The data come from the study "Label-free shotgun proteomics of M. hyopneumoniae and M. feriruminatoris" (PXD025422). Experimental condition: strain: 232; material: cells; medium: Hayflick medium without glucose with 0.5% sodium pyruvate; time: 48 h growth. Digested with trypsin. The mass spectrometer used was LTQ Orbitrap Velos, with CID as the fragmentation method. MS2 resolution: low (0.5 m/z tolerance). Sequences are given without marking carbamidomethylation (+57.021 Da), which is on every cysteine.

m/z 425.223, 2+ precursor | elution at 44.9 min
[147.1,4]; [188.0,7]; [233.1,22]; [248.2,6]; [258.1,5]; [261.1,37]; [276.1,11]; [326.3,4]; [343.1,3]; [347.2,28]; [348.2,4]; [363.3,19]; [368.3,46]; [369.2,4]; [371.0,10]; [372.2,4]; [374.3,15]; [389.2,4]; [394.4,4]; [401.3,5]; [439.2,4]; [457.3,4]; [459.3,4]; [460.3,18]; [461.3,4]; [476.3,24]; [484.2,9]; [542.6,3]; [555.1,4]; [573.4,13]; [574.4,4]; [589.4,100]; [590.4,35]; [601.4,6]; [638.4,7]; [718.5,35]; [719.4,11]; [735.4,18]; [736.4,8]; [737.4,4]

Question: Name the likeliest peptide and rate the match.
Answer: MELISEK (0.99)

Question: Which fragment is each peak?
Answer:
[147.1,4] [y1]; [188.0,7] [n/a]; [233.1,22] [a2]; [248.2,6] [n/a]; [258.1,5] [y2-H2O]; [261.1,37] [b2]; [276.1,11] [y2]; [326.3,4] [n/a]; [343.1,3] [n/a]; [347.2,28] [n/a]; [348.2,4] [n/a]; [363.3,19] [y3]; [368.3,46] [n/a]; [369.2,4] [n/a]; [371.0,10] [n/a]; [372.2,4] [n/a]; [374.3,15] [b3]; [389.2,4] [n/a]; [394.4,4] [n/a]; [401.3,5] [n/a]; [439.2,4] [n/a]; [457.3,4] [n/a]; [459.3,4] [n/a]; [460.3,18] [n/a]; [461.3,4] [n/a]; [476.3,24] [y4]; [484.2,9] [n/a]; [542.6,3] [n/a]; [555.1,4] [n/a]; [573.4,13] [n/a]; [574.4,4] [n/a]; [589.4,100] [y5]; [590.4,35] [y5 iso1]; [601.4,6] [n/a]; [638.4,7] [n/a]; [718.5,35] [y6]; [719.4,11] [y6 iso1]; [735.4,18] [n/a]; [736.4,8] [n/a]; [737.4,4] [n/a]

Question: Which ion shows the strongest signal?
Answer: m/z 589.4 is identified as y5, representing the last 5 residues (LISEK), charge 1+.

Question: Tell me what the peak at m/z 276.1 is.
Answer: The ion y2 gives the peak at m/z 276.1; it corresponds to the last 2 residues (EK), charge 1+.